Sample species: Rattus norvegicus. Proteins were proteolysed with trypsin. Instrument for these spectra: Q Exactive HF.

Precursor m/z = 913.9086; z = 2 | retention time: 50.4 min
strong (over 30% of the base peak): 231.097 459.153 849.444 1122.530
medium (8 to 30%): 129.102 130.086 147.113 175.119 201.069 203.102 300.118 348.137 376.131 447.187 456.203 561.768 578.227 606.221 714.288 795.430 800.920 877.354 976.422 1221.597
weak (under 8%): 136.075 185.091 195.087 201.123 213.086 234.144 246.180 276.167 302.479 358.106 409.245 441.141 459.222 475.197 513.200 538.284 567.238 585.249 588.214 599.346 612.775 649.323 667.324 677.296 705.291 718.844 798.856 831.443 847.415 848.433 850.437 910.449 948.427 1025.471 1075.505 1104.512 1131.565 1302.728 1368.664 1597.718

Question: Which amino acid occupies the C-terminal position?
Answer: Lysine, symbol K.

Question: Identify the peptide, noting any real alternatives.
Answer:
1. TEC[+125.0477]FVPDDKEEYVK [confident]

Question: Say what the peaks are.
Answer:
129.102: y1-H2O
130.086: y1-NH3
136.075: Imm-Y
147.113: y1
203.102: a2
213.086: b2-H2O
231.097: b2
246.180: y2
348.137: int C[+125.0477]F-CO
358.106: int EC[+125.0477]
376.131: int C[+125.0477]F
409.245: y3
441.141: b3-H2O
459.153: b3
459.222: int FVPD
475.197: int C[+125.0477]FV
538.284: y4
561.768: y9 2+
578.227: a4
585.249: int PDDKE
588.214: b4-H2O
606.221: b4
649.323: y5-H2O
667.324: y5
677.296: a5
705.291: b5
714.288: int PDDKEE
795.430: y6
798.856: y12 2+
910.449: y7
1025.471: y8
1104.512: y9-H2O
1122.530: y9
1221.597: y10
1368.664: y11

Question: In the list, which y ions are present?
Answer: y1, y2, y3, y4, y5, y6, y7, y8, y9, y10, y11 and y12.

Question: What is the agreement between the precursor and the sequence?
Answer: Against the calculated m/z of 913.9113, the error is -2.9 ppm.

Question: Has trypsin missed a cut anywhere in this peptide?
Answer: 1 skipped, after K9.